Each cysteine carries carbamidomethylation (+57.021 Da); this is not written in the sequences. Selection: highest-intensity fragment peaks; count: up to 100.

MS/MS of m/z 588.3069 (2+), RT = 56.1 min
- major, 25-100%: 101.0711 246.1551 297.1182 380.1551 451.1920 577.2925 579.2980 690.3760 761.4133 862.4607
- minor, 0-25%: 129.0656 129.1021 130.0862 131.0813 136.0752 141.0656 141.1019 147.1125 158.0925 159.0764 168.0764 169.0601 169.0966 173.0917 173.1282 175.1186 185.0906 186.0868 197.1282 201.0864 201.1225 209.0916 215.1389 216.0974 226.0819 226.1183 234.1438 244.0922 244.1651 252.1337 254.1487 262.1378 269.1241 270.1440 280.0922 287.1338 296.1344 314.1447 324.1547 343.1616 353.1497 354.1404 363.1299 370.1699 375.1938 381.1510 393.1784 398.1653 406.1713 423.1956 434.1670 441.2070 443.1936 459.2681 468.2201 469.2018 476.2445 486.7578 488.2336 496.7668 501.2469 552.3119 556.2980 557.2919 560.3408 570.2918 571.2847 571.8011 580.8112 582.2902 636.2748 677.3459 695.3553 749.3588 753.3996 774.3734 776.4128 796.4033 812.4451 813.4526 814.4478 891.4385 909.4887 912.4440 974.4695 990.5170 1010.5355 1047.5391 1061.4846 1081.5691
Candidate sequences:
1. QGQTALTTEAR (confidence 0.99)
Modified residues: none
Formula: C47H82N16O19
Precursor error: +4.3 ppm
Bond coverage: 10 of 10
Source protein: Mucin-16 (MUC16, Q8WXI7)
Protein's organism: Homo sapiens
Residues the ladder does not order: none
Labelled peaks:
101.0711  a1
158.0925  a2
168.0764  b2-H2O
169.0601  b2-NH3
173.0917  internal-TA
175.1186  y1
186.0868  b2
197.1282  internal-LT-H2O
201.0864  internal-EA
215.1389  internal-LT
246.1551  y2
269.1241  internal-GQT-H2O
287.1338  internal-GQT
296.1344  b3-H2O
297.1182  b3-NH3
314.1447  b3
375.1938  y3
398.1653  b4-NH3
468.2201  b5-H2O
469.2018  b5-NH3
476.2445  y4
486.7578  y9-H2O++
577.2925  y5
579.2980  parent-H2O++
582.2902  b6-NH3
690.3760  y6
761.4133  y7
862.4607  y8
912.4440  b9-H2O
990.5170  y9
1047.5391  y10

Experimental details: The material is from Homo sapiens. Sample details: material: primary fallopian tube epithelial cells. Proteins were subjected to digestion with trypsin. Fragmentation method: HCD.